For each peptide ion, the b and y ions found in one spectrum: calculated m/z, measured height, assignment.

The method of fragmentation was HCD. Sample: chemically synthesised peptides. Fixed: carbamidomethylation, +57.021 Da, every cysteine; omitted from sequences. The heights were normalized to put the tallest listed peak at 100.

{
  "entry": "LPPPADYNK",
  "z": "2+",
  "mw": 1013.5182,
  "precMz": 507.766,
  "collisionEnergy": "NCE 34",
  "masses": [147.113, 211.144, 261.156, 354.172, 402.698, 424.219, 451.224, 539.246, 707.336, 804.389, 901.441],
  "heights": [19, 20, 20, 13, 37, 7, 29, 4, 30, 100, 5],
  "ion": ["y1", "b2", "y2", "y6²⁺", "y7²⁺", "y3", "y8²⁺", "y4", "y6", "y7", "y8"]
}

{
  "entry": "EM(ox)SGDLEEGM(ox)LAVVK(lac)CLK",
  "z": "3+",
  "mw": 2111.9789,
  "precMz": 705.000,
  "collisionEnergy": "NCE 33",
  "masses": [147.113, 260.197, 649.250, 778.292, 907.335, 964.356, 1111.392],
  "heights": [100, 36, 31, 33, 15, 87, 57],
  "ion": ["y1", "y2", "b6", "b7", "b8", "b9", "b10"]
}

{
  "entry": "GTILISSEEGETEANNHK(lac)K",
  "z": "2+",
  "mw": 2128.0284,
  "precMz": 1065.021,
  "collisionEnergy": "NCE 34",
  "masses": [147.113, 159.076, 272.160, 347.229, 385.245, 484.288, 498.329, 598.331, 712.374, 783.411, 816.361, 912.453, 1013.501, 1142.544, 1199.565, 1328.608, 1457.650, 1544.682, 1631.714, 1744.798, 1857.882],
  "heights": [5, 4, 100, 17, 85, 26, 5, 16, 18, 32, 15, 14, 27, 13, 47, 29, 15, 34, 79, 22, 7],
  "ion": ["y1", "b2", "b3", "y2", "b4", "y3", "b5", "y4", "y5", "y6", "y14²⁺", "y7", "y8", "y9", "y10", "y11", "y12", "y13", "y14", "y15", "y16"]
}

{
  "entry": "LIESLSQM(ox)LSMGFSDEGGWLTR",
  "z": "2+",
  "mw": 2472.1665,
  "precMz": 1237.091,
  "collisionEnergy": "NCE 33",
  "masses": [175.119, 227.175, 276.167, 389.251, 443.250, 689.373, 818.416, 933.442, 1020.474, 1180.548, 1224.564, 1355.605, 1442.637, 1555.721],
  "heights": [59, 54, 22, 30, 30, 58, 81, 48, 54, 21, 100, 67, 69, 46],
  "ion": ["y1", "b2", "y2", "y3", "b4", "y6", "y7", "y8", "y9", "y21²⁺", "y11", "y12", "y13", "y14"]
}